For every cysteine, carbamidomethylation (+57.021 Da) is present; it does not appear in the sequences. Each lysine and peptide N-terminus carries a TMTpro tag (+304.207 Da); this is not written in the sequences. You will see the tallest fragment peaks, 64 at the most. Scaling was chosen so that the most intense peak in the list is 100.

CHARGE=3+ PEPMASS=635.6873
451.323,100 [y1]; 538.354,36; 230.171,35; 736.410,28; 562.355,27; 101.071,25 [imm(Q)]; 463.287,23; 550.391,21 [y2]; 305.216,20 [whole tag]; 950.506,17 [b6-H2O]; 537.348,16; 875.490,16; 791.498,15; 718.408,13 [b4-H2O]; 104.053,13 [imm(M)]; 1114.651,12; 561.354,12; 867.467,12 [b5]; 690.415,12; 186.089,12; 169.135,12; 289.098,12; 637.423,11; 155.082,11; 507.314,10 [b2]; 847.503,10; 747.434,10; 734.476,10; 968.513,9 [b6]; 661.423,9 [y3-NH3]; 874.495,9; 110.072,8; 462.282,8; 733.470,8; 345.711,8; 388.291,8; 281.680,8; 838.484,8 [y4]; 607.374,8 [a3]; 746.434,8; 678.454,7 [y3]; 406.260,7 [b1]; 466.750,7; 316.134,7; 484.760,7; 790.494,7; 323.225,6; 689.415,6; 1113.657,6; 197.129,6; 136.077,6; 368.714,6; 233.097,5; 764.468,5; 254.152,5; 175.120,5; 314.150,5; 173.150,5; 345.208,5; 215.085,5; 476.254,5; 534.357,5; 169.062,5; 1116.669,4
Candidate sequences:
1) TTQTMTVCQVK: confident
Calculated monoisotopic mass: 1904.0357 Da
Precursor mass error: +2.3 ppm
Bonds covered: 8 of 10
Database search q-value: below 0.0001
Protein match: 5'-3' exoribonuclease 1 (Xrn1, P97789)
Position in protein: 1493-1503
Protein's organism: Mus musculus
Precursor neutral mass: 1904.040 Da
Residues whose order the peaks leave open: Q3-M5
Likely interfering peptide: GTVQGQLQGPVSK [z=3] - 463.287 b2 | 538.354 y2 | 562.355 b3 | 637.423 y3 | 690.415 b4 | 734.476 y4 | 747.434 b5 | 791.498 y5

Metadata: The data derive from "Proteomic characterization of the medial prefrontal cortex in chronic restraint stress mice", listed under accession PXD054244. The sample was prepared from Mus musculus. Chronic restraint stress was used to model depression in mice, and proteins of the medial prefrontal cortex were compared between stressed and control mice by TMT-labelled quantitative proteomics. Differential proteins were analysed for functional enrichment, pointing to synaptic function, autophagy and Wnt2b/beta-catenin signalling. Recorded for this sample: material: medial prefrontal cortex. Digested with trypsin. Spectrometer: Orbitrap Fusion Lumos.